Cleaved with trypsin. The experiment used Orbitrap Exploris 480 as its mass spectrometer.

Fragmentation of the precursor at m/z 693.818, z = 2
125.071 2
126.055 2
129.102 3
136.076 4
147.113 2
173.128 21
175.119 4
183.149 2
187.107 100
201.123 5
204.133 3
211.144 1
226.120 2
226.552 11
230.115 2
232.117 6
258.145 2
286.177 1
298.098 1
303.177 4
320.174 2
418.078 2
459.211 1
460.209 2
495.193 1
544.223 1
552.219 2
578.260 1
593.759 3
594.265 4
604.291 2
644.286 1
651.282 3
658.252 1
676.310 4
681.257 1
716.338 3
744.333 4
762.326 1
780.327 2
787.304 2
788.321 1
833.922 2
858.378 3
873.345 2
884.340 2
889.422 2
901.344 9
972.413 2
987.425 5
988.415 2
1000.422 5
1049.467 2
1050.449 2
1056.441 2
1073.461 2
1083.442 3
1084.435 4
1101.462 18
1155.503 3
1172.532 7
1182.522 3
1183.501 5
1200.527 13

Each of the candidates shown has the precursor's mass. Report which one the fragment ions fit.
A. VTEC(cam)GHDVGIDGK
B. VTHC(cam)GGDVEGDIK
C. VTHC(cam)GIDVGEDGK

VTHC(cam)GIDVGEDGK, labeled C. Matched b and y ion counts: 6 for A, 6 for B and 9 for C.

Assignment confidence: 99%
Peak labels: 147.113 is y_1, 204.133 is y_2, 604.291 is y_6, 889.422 is y_9, 1049.467 is y_10, 593.759 is y_11^2, 644.286 is y_12^2, 201.123 is b_2, 1183.501 is b_11, 129.102 is y_1-18, 187.107 is y_2-17, 320.174 is b_3-18, 1050.449 is b_10-18, 173.128 is a_2, 1155.503 is a_11, 298.098 is internal-HC(cam), 594.265 is y_11^2+i